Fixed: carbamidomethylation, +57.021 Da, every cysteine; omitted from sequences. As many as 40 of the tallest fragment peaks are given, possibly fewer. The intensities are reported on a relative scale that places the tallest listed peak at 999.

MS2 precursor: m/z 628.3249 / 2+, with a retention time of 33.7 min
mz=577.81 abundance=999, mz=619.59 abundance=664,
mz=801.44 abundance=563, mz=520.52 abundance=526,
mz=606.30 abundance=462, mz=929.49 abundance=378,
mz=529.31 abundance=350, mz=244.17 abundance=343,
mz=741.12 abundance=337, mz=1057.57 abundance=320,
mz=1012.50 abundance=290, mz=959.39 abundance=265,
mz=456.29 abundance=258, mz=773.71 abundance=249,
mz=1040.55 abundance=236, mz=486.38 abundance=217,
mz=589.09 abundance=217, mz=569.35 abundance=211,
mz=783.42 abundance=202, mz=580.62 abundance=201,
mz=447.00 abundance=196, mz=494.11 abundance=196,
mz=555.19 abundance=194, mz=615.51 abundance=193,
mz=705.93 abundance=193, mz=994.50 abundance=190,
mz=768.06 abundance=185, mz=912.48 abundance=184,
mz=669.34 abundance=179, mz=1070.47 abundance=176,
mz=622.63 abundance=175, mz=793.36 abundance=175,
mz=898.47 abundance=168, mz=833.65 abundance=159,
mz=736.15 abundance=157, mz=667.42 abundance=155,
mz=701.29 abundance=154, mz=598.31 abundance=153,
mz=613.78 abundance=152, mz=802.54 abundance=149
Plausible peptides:
#1 TPQQWEKNPK | 0.99
PTMs: none
Formula: C56H86N16O17
Calculated monoisotopic mass: 1254.6357 Da
Error: -0.3 ppm
Backbone bonds with an ion: 7 of 9
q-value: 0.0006
Protein match: BolA-like protein 1 (BOLA1, A0A6J0TZN9)
Position in protein: 114-123
Organism: Pogona vitticeps
Measured neutral mass: 1254.635 Da
Residues whose order the peaks leave open: W5-E6, P9-K10
Fragment matches: y2 = 244.17, y4 = 486.38, y6 = 801.44, y7 = 929.49, y8 = 1057.57, y8++ = 529.31, y9++ = 577.81, b7 = 898.47, b8 = 1012.50, y5-NH3 = 598.31, y6-H2O = 783.42, y7-NH3 = 912.48, y8-NH3 = 1040.55, b8-H2O = 994.50, precursor-H2O++ = 619.59, y6 isotope = 802.54

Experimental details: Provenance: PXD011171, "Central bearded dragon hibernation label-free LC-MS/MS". Derived from Pogona vitticeps. The enzyme used for digestion was trypsin. Spectrometer: Orbitrap Fusion Lumos. Fragments were measured at unit resolution, so match them within 0.5 m/z.